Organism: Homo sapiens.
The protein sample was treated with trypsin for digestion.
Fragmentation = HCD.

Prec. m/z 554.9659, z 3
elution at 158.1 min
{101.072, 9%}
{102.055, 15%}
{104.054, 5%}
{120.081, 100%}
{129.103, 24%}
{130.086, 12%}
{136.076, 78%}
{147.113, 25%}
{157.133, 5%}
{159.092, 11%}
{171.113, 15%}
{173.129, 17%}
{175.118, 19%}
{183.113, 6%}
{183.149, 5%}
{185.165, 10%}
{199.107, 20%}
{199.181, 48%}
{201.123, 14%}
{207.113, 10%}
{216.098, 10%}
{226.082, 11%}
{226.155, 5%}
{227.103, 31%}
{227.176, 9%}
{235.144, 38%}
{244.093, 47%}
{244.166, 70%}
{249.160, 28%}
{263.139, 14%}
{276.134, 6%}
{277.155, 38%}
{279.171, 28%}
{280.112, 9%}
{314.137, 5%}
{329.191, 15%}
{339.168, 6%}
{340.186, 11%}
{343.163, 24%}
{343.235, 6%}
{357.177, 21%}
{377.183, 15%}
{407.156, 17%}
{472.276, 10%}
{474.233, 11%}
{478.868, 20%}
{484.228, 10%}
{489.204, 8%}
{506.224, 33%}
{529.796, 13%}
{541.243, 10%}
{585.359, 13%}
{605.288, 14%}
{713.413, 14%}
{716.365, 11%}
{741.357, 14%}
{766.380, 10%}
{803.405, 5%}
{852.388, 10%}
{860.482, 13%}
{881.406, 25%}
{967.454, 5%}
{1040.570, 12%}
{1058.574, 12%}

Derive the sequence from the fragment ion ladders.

The neutral mass calculated from the precursor m/z 554.9659 and charge 3+ is 1661.876 Da.

y ions in order from the C-terminus, measured from water plus a proton (19.018):
y1 147.113: +128.095 = K
y2 244.166: +97.053 = P
y3 343.235: +99.069 = V
y4 472.276: +129.041 = E
y5 585.359: +113.083 = L/I
y6 713.413: +128.054 = Q
y7 860.482: +147.069 = F
y9 1058.574: +198.092 = perhaps P + T (order unknown)
Subtracting the last y ion from MH+: 604.31 = a gap, not read here

The b series is read from the N-terminus and starts from a proton (1.007):
b2 263.139: +262.132 = perhaps V + Y (order unknown)
b3 377.183: +114.044 = N
b4 506.224: +129.041 = E
b5 605.288: +99.064 = V
b7 803.405: +198.117 = perhaps P + T, or V + V (order unknown)

So far the sequence reads {262.132}NEV{198.117}FQLEVPK, with masses in place of the unread parts. Any L could be I.

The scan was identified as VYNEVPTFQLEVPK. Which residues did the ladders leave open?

262.132 = VY (calculated 262.132)
198.117 = PT (calculated 198.100)
Total: 1661.866 Da calculated, 1661.876 Da from the precursor.

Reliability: 0.99
Annotation: 120.081 (imm. F), 136.076 (imm. Y), 244.166 (y2), 244.093 (NE internal), 235.144 (a2), 506.224 (b4), 147.113 (y1), 129.103 (y1-H2O), 343.163 (NEV internal), 199.107 (PT internal), 407.156 (YNE internal), 171.113 (PT-CO internal), 377.183 (b3), 102.055 (imm. E), 605.288 (b5), 263.139 (b2), 713.413 (y6), 529.796 (y9^2), 860.482 (y7), 585.359 (y5), 130.086 (y1-NH3), 1040.570 (y9-H2O), 1058.574 (y9), 716.365 (PTFQLE internal), 474.233 (PTFQ internal), 226.082 (NE-H2O internal), 472.276 (y4), 216.098 (NE-CO internal), 101.072 (imm. Q), 489.204 (b4-NH3), 276.134 (FQ internal), 343.235 (y3), 803.405 (b7), 226.155 (y2-H2O)